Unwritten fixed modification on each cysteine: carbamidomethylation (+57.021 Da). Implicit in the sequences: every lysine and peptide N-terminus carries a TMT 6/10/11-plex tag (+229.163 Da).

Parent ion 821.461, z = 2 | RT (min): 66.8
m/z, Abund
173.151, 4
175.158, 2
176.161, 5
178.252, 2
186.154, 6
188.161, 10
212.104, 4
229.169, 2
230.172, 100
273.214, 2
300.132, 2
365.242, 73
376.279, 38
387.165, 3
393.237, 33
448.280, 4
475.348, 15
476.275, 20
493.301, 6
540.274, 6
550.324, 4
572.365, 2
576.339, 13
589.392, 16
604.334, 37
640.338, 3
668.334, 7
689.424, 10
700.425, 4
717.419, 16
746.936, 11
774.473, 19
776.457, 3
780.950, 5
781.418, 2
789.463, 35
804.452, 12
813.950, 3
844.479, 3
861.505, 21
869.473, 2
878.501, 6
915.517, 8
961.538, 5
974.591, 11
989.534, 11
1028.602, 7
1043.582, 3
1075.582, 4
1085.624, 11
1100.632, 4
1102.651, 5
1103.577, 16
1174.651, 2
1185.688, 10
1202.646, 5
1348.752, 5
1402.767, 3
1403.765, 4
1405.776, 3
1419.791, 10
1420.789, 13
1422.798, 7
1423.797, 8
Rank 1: YM[Oxidation]QLSGQNVK
Confidence: 0.99
Mods: oxidation on M2
Elemental formula: C66[13C]8H122N16[15N]2O21S
Monoisotopic mass: 1640.8962 Da
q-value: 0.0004
Protein: Chaperone protein HtpG (htpG, Q24VT7)
Order not shown by the fragments: G6-Q7
Interpreted peaks: y(1) = 376.279; y(2) = 475.348; y(3) = 589.392; y(5) = 774.473; y(6) = 861.505; y(7) = 974.591; y(8) = 1102.651; b(1) = 393.237; b(2) = 540.274; b(3) = 668.334; b(4) = 781.418; y(3)-NH3 = 572.365; y(4)-NH3 = 700.425; y(6)-NH3 = 844.479; y(8)-NH3 = 1085.624; y(9)-CH4SO = 1185.688; b(2)-CH4SO = 476.275; b(3)-CH4SO = 604.334; b(4)-CH4SO = 717.419; b(5)-CH4SO = 804.452; b(7)-CH4SO = 989.534; b(8)-CH4SO = 1103.577; b(9)-CH4SO = 1202.646; a(1) = 365.242; a(3) = 640.338; precursor-CH4SO++ = 789.463; internal GQN = 300.132; internal SGQN = 387.165; intact tag = 230.172

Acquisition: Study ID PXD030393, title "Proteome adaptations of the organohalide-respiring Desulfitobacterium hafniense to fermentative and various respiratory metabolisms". Organism: Desulfitobacterium hafniense DCB-2. Recorded for this sample: strain: DCB-2; material: cells; extract: OFF-Gel peptide fraction; fraction: 12. Protease used: trypsin. Run on Orbitrap Fusion Lumos, fragmented with HCD.